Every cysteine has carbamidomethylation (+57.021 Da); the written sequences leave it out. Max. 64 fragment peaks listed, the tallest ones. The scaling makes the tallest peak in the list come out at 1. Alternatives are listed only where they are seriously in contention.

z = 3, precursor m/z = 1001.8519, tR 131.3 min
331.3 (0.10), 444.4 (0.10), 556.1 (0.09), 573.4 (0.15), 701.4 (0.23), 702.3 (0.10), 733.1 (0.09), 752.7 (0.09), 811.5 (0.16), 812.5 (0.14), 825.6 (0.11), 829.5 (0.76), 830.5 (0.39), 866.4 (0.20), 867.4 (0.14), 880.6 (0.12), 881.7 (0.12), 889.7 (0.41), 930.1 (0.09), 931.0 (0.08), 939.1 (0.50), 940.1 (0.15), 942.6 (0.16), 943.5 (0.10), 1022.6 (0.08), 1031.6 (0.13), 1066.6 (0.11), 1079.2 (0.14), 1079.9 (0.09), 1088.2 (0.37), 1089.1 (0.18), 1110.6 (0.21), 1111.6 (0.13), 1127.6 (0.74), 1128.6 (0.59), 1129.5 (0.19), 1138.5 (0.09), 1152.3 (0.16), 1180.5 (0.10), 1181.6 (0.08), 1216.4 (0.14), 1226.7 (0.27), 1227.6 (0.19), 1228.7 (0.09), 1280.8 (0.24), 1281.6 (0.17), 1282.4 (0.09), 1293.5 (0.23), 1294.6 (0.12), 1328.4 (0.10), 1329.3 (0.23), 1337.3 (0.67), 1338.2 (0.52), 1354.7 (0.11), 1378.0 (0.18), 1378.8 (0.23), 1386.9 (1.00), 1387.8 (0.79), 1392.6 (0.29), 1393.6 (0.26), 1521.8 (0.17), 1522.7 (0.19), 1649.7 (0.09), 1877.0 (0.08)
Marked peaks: y3 = 331.3 | y4 = 444.4 | y5 = 573.4 | y6 = 701.4 | y6 iso1 = 702.3 | y13-H2O 2+ = 733.1 | y7-H2O = 811.5 | b14 2+ = 825.6 | y7 = 829.5 | y7 iso1 = 830.5 | b7 = 866.4 | b7 iso1 = 867.4 | b15-H2O 2+ = 880.6 | b15 2+ = 889.7 | b16-H2O 2+ = 930.1 | b16 2+ = 939.1 | y8 = 942.6 | y8 iso1 = 943.5 | b18-H2O 2+ = 1022.6 | b18 2+ = 1031.6 | b9 = 1066.6 | b19-H2O 2+ = 1079.2 | b19 2+ = 1088.2 | y10-NH3 = 1110.6 | y10-NH3 iso1 = 1111.6 | y10 = 1127.6 | y10 iso1 = 1128.6 | b20 2+ = 1152.3 | b10 = 1180.5 | b10 iso1 = 1181.6 | b21 2+ = 1216.4 | y11 = 1226.7 | y11 iso1 = 1227.6 | b22 2+ = 1280.8 | b11 = 1293.5 | b11 iso1 = 1294.6 | b23 2+ = 1337.3 | y12 = 1354.7 | b24 2+ = 1386.9 | b12 = 1392.6 | b12 iso1 = 1393.6 | b13 = 1521.8 | b13 iso1 = 1522.7 | b14 = 1649.7 | b16 = 1877.0
Rank 1: IEEHELDLSNLVEQQVQGIQQEIVGR
Reliability: 99%
PTMs: none
Chemical formula: C128H211N37O46
Theoretical neutral mass: 3002.5309 Da
Precursor mass error: +1.0 ppm
Intensity explained: 75%
From protein: Fat-body protein 1 (Fbp1, Q04691)
Taxon: Drosophila melanogaster

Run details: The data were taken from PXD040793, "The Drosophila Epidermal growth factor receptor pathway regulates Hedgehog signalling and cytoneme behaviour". The sample comes from Drosophila melanogaster. Sample conditions: material: whole larvae; genotype: act-Gal4, Gal80ts > UAS-Ihog-RFP; treatment: RFP-Trap pull-down of Ihog-RFP; time: 18 h transgene expression; extract: RFP-Trap immunoprecipitate. Digestion of the proteins employed trypsin. Tandem mass spectra were obtained on LTQ Orbitrap Velos by means of CID fragmentation. Low-resolution MS/MS; allow 0.5 m/z on fragment masses.